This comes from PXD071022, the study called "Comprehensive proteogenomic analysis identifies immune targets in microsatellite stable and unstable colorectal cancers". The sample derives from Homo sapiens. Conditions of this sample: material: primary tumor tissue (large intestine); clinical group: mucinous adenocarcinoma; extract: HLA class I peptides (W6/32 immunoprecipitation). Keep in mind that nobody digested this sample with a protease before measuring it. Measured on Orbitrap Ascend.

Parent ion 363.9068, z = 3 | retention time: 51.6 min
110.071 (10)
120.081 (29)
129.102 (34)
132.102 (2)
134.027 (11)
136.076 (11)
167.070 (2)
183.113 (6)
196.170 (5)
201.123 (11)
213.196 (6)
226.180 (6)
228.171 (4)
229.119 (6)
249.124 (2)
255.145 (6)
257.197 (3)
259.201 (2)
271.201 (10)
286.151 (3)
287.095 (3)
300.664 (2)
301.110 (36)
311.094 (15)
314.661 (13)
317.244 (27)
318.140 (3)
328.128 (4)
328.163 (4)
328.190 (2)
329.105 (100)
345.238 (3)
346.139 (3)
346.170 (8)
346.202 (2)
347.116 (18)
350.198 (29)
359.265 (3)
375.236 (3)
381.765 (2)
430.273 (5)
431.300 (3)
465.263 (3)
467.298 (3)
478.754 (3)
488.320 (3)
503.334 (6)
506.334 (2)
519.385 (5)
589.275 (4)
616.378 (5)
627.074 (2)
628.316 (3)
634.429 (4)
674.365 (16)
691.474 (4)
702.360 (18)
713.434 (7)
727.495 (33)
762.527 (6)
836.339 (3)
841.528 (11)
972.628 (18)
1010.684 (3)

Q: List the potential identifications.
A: VEVKKFVKI
Chance of being right: 0.95

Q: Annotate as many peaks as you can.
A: 132.102 y1 | 359.265 y3 | 506.334 y4 | 634.429 y5 | 762.527 y6 | 381.765 y6++ | 431.300 y7++ | 229.119 b2 | 328.190 b3 | 488.320 y4-H2O | 972.628 y8-H2O | 713.434 b6-H2O | 201.123 a2 | 120.081 imm(F)

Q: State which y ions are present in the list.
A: y1, y3, y4, y5, y6 and y7.

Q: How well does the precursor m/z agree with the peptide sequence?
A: Using the theoretical m/z of 363.9059, one obtains an error of +2.6 ppm.

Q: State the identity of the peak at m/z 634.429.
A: Identity of m/z 634.429: y5 - the last 5 residues (KFVKI), charge 1+.

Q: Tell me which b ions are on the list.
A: b2 and b3.